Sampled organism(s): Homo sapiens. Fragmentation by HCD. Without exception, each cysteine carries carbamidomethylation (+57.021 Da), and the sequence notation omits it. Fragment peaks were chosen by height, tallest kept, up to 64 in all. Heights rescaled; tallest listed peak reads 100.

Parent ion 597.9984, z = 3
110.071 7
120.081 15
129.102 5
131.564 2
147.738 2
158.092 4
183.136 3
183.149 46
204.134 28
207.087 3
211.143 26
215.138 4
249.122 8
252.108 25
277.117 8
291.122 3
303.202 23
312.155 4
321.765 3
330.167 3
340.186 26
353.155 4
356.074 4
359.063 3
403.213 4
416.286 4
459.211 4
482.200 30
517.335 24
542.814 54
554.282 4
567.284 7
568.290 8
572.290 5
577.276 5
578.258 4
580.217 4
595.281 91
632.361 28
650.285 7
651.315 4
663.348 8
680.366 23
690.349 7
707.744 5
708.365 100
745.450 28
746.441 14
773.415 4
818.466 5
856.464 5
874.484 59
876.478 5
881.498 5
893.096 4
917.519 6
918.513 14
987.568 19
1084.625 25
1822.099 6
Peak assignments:
mz,ion
204.13,y2
303.20,y3
416.29,y4
517.34,y5
632.36,y6
745.45,y7
874.48,y8
987.57,y9
1084.63,y10
542.81,y10(2+)
252.11,b2
353.16,b3
482.20,b4
595.28,b5
708.37,b6
403.21,b7(2+)
918.51,b8
129.10,y1-18
577.28,b5-18
578.26,b5-17
690.35,b6-18
567.28,a5
680.37,a6
183.15,int(LP-28)
211.14,int(LP)
215.14,int(TL)
312.16,int(LDT-18)
330.17,int(LDT)
340.19,int(PIE)
459.21,int(ELDT)
110.07,imm. H
First choice: HNTELLPIELDTLVGK (confidence 99%)
Elemental formula: C80H134N20O26 | Calculated monoisotopic mass: 1790.9778 Da | Error: -2.5 ppm | Intensity explained: 82% | Backbone bonds with an ion: 13 of 15 | Protein's organism: Homo sapiens | Neutral mass: 1790.973 Da | Order not shown by the fragments: H1-N2, G15-K16